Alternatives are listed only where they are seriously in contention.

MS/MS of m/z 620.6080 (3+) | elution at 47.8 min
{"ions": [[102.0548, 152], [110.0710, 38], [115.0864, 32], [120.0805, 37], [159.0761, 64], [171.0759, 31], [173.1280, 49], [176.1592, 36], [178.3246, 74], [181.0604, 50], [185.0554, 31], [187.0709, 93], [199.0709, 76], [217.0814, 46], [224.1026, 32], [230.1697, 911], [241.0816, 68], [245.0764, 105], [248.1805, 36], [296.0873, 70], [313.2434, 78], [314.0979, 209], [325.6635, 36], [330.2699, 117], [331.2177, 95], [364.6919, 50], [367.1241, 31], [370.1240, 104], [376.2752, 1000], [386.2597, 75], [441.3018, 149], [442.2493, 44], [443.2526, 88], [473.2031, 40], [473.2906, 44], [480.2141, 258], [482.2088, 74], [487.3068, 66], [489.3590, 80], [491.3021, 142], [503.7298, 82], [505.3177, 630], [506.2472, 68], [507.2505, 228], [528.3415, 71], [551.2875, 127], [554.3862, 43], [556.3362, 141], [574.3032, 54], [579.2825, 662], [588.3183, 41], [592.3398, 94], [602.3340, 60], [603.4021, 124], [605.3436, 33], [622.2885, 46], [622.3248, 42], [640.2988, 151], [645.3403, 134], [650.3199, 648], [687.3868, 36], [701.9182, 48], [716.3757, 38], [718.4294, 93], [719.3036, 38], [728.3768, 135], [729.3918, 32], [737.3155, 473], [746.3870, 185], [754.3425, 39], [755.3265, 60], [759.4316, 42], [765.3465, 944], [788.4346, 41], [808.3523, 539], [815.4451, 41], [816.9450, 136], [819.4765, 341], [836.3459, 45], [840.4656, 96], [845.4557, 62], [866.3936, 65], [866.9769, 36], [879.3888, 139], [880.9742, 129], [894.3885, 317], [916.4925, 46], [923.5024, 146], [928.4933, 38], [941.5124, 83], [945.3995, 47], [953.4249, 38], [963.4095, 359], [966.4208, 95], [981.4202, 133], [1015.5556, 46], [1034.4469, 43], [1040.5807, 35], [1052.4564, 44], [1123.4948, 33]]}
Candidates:
#1 [TMT6plex]-TC[Methylthio]VADESAAN[Ammonia-loss]C[Methylthio]DK[TMT6plex] [0.75]
#2 none of these [0.25]
Neutral mass: 1858.802 Da
What each peak is:
imm E 102.05
int(SA) 159.08
int(AD) 187.07
int(ES-18) 199.07
int(ES) 217.08
whole tag 230.17
int(DE) 245.08
b1 331.22
y1 376.28
y2-18 473.29
b2 480.21
y2 491.30
a3 551.29
b3 579.28
y3-18 622.29
a4 622.32
y3 640.30
b4 650.32
y4-18 719.30
y4 737.32
b5 765.35
y5 808.35
a6 866.39
y6 879.39
b6 894.39
a7 953.42
b7-18 963.41
y7 966.42
b7 981.42
b8-18 1034.45
b8 1052.46
b9 1123.49

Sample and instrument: The material is from Mus musculus. Sample details: strain: C57BL/6J; material: quadriceps muscle; extract: TiO2 phosphopeptide enrichment (acetyl-lysine flow-through); sex: female; mixed groups: young, aged, aged + Corylin, pooled reference. Digestion was done with trypsin. Instrument = Orbitrap Fusion Lumos.